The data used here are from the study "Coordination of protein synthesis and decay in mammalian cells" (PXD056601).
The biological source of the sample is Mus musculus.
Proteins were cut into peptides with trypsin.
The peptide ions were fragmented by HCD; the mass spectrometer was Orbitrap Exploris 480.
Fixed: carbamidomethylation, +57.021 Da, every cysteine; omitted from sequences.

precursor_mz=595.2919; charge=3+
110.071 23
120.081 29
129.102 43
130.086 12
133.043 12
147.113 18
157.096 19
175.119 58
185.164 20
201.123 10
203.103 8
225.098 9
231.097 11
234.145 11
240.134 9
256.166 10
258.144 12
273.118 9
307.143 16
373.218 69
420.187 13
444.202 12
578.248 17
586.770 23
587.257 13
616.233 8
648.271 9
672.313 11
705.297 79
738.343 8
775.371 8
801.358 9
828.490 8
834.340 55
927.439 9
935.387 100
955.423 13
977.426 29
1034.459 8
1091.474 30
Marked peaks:
m/z 147.113: y1 +K
m/z 828.490: y7
m/z 705.297: b6
m/z 129.102: y1-18
m/z 130.086: y1-17
m/z 258.144: y2-18
m/z 110.071: imm(H)
m/z 133.043: imm(C(cam))
Candidates:
1. ESCQISHNPDIVKEK (low)